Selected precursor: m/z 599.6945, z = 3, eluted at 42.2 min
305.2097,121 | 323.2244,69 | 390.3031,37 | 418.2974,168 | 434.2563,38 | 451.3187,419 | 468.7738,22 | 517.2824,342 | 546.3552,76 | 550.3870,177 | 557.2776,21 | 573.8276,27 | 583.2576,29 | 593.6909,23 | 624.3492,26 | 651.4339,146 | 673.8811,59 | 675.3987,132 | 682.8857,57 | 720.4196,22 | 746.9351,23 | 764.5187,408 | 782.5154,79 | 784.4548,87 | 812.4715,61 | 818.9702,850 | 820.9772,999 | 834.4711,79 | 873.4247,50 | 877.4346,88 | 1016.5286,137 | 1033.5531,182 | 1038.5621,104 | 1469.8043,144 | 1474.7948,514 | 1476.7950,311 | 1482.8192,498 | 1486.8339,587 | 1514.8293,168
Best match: [TMTpro]-LQERSDLTVK[TMTpro]
Confidence: very high
Elemental formula: C66[13C]14H139N17[15N]4O24 | Calculated monoisotopic mass: 1796.0653 Da | Explained intensity: 32% | Taxon: Homo sapiens | Observed mass: 1796.062 Da | Order not shown by the fragments: R4-D6
Labelled peaks: 451.3187: y1; 550.3870: y2; 651.4339: y3; 764.5187: y4; 418.2974: b1; 546.3552: b2; 675.3987: b3; 1033.5531: b6; 517.2824: b6++; 573.8276: b7++; 624.3492: b8++; 673.8811: b9++; 1016.5286: b6-NH3; 390.3031: a1; 593.6909: precursor-H2O+++

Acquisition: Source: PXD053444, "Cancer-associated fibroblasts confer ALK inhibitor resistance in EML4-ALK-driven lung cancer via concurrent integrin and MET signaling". The sample was taken from Homo sapiens. Sample details: run type: fraction series; extract: whole proteome (no phospho-enrichment); tmt channels: vehicle (DMSO) or ALK inhibitor (AL1), monoculture or coculture with fibroblasts, 4 replicates each; fraction: 15. Enzymatic digestion was performed using trypsin. Source instrument: Q Exactive.